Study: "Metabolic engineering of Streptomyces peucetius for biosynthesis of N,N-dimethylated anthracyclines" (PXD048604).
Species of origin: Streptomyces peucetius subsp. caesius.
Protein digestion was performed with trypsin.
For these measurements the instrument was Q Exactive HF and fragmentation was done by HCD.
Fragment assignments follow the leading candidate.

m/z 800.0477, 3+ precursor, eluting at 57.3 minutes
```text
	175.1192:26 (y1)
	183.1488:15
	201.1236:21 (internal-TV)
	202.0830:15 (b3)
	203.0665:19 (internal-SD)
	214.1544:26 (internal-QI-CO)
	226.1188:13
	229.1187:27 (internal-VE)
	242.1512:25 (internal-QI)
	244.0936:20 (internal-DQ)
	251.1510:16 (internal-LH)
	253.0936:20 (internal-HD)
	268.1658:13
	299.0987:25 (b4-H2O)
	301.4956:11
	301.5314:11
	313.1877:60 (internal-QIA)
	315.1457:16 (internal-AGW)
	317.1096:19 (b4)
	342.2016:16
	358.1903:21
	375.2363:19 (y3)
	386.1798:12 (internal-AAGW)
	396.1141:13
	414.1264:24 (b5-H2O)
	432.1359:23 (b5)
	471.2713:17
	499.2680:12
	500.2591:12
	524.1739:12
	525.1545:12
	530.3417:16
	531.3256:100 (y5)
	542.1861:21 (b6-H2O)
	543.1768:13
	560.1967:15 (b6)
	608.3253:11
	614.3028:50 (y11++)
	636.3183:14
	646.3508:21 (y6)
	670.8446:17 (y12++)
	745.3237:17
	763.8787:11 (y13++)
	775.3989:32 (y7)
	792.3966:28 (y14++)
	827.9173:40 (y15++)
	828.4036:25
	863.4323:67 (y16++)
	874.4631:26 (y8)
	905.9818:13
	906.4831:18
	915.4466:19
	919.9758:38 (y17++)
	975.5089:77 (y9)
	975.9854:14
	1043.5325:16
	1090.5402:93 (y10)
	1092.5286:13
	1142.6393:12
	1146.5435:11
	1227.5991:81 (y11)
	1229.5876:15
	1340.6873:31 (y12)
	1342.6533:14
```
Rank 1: GGSDDQIAAGWLHDTVEDGVLSR
Est. probability: 0.99
Alternatives: none
Calculated monoisotopic mass: 2397.1197 Da | Share of listed intensity explained: 73% | Measured neutral mass: 2397.121 Da | Residues whose order the peaks leave open: G1-S3, G19-V20, L21-S22